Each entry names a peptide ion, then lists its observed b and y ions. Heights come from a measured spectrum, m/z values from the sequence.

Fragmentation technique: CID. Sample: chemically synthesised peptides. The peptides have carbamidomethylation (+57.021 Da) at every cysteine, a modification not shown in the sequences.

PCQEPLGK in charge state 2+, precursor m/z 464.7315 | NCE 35
147.113 7 y1+
204.134 25 y2+
258.091 54 b2+
272.160 4 y5++
317.218 5 y3+
336.190 2 y6++
386.149 38 b3+
414.271 89 y4+
416.205 30 y7++
515.192 62 b4+
543.314 19 y5+
612.245 5 b5+
671.372 100 y6+
725.329 33 b6+
782.350 13 b7+
831.403 67 y7+

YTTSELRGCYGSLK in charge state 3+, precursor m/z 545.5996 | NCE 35
174.118 1 y3++
260.197 1 y2+
265.118 9 b2+
284.160 1 y5++
347.229 1 y3+
364.176 1 y6++
366.166 1 b3+
404.250 1 y4+
426.217 1 b7++
453.198 2 b4+
470.737 3 y8++
527.279 21 y9++
567.314 1 y5+
582.241 1 b5+
591.800 3 y10++
616.274 1 b10++
635.316 13 y11++
644.785 1 b11++
685.840 100 y12++
695.325 1 b6+
727.344 2 y6+
736.364 18 y13++
744.843 1 b13++
784.366 1 y7+
851.426 1 b7+
908.447 1 b8+
940.467 1 y8+
1053.551 1 y9+

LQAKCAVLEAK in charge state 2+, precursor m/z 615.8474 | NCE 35
218.150 23 y2+
242.150 25 b2+
301.160 1 b5++
313.187 16 b3+
347.193 8 y3+
386.213 1 b7++
441.282 4 b4+
459.758 8 y8++
460.277 22 y4+
495.276 33 y9++
542.795 3 b10++
559.305 20 y10++
559.345 20 y5+
601.313 8 b5+
630.382 12 y6+
672.350 4 b6+
771.418 16 b7+
790.413 70 y7+
884.502 15 b8+
918.508 30 y8+
989.545 100 y9+
1013.545 49 b9+
1084.582 18 b10+
1117.603 1 y10+